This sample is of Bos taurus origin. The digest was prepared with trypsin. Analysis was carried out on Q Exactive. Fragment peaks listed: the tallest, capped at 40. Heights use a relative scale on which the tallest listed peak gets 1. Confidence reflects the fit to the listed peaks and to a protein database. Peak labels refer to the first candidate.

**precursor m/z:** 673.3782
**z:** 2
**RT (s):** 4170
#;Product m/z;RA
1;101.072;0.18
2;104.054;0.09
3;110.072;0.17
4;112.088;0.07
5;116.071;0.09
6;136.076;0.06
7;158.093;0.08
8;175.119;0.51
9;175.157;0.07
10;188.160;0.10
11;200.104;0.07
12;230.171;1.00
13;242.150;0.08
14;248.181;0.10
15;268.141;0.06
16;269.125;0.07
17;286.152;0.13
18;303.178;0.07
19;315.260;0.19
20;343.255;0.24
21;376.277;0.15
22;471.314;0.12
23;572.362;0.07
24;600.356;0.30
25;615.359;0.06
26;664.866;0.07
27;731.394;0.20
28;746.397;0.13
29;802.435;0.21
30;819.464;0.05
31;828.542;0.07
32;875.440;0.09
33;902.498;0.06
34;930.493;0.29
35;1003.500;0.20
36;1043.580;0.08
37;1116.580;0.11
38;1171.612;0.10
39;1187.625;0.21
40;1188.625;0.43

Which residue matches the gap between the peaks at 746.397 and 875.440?
A residue mass of 129.043, that of glutamate (E), matches the observed gap of 129.043.

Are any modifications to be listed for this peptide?
Yes: a TMT 6/10/11-plex tag on the N-terminus.

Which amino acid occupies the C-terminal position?
R, that is, arginine.

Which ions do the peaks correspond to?
101.07 = imm(Q); 104.05 = imm(M); 112.09 = imm(R-NH3); 158.09 = y1-NH3; 175.12 = y1; 200.10 = AQ internal; 230.17 = tag ion; 242.15 = QI internal; 286.15 = y2-NH3; 303.18 = y2; 315.26 = a1; 343.26 = b1; 471.31 = b2; 572.36 = a3; 600.36 = b3; 615.36 = y5; 664.87 = prec-NH3++; 731.39 = b4; 746.40 = y6; 802.44 = b5; 875.44 = y7; 902.50 = a6; 930.49 = b6; 1003.50 = y8; 1043.58 = b7

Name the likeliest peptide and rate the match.
#1 [+229.1629]-LQEMAQIQR, confident, 99%

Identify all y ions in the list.
y1, y2, y5, y6, y7 and y8.

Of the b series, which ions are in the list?
b1, b2, b3, b4, b5, b6 and b7.

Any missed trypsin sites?
No.